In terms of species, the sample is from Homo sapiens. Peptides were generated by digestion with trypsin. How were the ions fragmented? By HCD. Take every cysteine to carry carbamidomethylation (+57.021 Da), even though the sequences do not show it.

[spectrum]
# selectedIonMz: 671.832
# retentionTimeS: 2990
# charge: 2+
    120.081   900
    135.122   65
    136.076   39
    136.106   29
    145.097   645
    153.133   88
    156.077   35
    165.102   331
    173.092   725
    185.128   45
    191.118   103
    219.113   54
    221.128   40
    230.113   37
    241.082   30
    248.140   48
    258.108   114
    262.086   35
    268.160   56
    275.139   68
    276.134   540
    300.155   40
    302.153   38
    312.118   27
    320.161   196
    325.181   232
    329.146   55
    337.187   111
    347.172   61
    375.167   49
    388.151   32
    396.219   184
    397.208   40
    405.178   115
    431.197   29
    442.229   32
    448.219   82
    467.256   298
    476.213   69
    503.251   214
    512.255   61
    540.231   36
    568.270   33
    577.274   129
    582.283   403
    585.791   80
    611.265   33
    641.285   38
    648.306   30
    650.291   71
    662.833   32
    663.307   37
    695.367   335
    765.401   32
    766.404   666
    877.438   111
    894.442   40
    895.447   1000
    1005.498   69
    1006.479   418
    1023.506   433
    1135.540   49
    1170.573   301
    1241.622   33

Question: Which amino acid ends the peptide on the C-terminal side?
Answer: Residue: lysine (K).

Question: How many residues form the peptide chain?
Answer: The peptide is 13 residues long.

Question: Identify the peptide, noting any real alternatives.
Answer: TAFQEALDAAGDK(+6.02) (confidence 0.99)

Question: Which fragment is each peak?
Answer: 895.447 = y9, 120.081 = Imm-F, 173.092 = b2, 766.404 = y8, 145.097 = a2, 276.134 = int(FQ), 1023.506 = y10, 1006.479 = y10-NH3, 582.283 = y6, 695.367 = y7, 1170.573 = y11, 467.256 = y5, 325.181 = y3, 503.251 = y10-H2O²⁺, 320.161 = b3, 396.219 = y4, 405.178 = int(FQE), 258.108 = int(QE), 877.438 = y9-H2O, 191.118 = int(AF-CO), 153.133 = y1, 448.219 = b4, 585.791 = y11²⁺, 1005.498 = y10-H2O, 476.213 = int(AFQE), 135.122 = y1-H2O, 512.255 = y10²⁺, 347.172 = int(AFQ), 268.160 = y2, 329.146 = int(QEA), 219.113 = int(AF), 248.140 = int(FQ-CO), 185.128 = int(AL), 300.155 = int(ALD), 302.153 = b3-H2O, 230.113 = int(QE-CO), 1241.622 = y12, 442.229 = int(QEAL), 662.833 = parent-H2O²⁺, 136.106 = y1-NH3, 431.197 = b4-NH3

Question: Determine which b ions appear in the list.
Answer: b2, b3 and b4.

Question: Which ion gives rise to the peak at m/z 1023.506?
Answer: Identity of m/z 1023.506: y10 - the last 10 residues (QEALDAAGDK), charge 1+.